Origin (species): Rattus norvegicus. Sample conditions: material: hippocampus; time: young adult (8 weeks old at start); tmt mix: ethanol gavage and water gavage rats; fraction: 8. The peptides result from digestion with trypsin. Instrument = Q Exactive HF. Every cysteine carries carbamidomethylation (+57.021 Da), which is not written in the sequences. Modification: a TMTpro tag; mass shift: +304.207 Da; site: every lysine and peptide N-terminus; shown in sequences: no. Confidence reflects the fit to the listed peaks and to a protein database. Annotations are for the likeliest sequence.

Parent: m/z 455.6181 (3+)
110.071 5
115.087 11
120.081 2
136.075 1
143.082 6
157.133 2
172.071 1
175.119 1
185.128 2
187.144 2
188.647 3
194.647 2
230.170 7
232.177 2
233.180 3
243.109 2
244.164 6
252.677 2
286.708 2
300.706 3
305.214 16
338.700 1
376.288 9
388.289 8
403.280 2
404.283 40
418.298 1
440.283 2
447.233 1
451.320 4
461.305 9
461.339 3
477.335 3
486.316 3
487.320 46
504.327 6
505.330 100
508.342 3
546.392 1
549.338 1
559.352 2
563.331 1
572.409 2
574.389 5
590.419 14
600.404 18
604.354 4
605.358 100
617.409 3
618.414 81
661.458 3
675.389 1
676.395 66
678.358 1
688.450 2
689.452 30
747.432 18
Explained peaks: 605.36 = y3, 505.33 = b2, 618.41 = b3, 676.40 = y4, 487.32 = b2-H2O, 404.28 = b1, 689.45 = b4, 747.43 = y5, 600.40 = b3-H2O, 305.21 = tag ion, 590.42 = a3, 115.09 = int. AA-CO, 376.29 = a1, 143.08 = int. AA, 451.32 = y1, 477.34 = a2, 508.34 = y2, 661.46 = a4, 185.13 = int. LA, 157.13 = int. LA-CO, 338.70 = y4++
Candidate: VTLAAN[Ammonia-loss]GK (0.75); else other (0.25)
Neutral mass: 1363.832 Da